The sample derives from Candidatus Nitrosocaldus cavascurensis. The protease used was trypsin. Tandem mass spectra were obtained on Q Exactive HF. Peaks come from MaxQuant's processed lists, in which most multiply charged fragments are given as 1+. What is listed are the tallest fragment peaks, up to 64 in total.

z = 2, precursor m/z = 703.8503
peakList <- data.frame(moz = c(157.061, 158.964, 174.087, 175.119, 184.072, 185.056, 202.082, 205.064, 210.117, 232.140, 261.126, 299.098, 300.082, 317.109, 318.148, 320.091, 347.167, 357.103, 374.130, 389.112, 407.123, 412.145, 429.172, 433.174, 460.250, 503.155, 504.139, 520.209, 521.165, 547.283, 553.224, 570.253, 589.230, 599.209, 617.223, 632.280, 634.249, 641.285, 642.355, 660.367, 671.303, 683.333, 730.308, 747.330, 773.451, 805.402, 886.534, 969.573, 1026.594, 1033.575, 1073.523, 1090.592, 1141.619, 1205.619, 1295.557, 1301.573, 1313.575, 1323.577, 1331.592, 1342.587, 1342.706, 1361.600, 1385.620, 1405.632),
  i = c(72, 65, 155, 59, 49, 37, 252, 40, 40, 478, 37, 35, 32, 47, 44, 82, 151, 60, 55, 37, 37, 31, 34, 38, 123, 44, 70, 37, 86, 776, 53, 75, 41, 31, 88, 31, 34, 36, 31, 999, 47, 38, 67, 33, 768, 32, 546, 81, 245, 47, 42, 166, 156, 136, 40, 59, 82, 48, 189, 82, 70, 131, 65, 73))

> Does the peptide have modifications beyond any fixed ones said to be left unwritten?
Yes, the peptide has oxidation on M5.

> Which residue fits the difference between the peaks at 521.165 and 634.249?
Observed difference: 113.084. Matching residue: leucine or isoleucine (L/I). Residue mass: 113.084.

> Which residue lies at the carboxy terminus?
R, arginine.

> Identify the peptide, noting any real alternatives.
NSDGM(ox)LLLSLDGR - secure, 99%

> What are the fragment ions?
ion	m/z
y1	175.12
y2	232.14
y3	347.17
y4	460.25
y5	547.28
y6	660.37
y7	773.45
y8	886.53
y9	1033.58
y10	1090.59
y11	1205.62
b2	202.08
b3	317.11
b4	374.13
b5	521.17
b6	634.25
b7	747.33
y6-H2O	642.36
y9-CH4SO	969.57
y10-CH4SO	1026.59
y11-CH4SO	1141.62
b2-H2O	184.07
b2-NH3	185.06
b3-H2O	299.10
b3-NH3	300.08
b4-NH3	357.10
b5-H2O	503.16
b5-NH3	504.14
b6-CH4SO	570.25
b6-NH3	617.22
b7-CH4SO	683.33
b7-NH3	730.31
a2	174.09
int GM(ox)	205.06
int M(ox)L	261.13
int GM(ox)L	318.15
int DGM(ox)	320.09
int SDGM(ox)	407.12
int DGM(ox)L	433.17

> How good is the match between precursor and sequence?
The m/z should be 703.8508 in theory, so the error is -0.8 ppm.

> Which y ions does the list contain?
y1, y2, y3, y4, y5, y6, y7, y8, y9, y10 and y11.

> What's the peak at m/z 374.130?
m/z 374.130, ion b4, the first 4 residues (NSDG), charge 1+.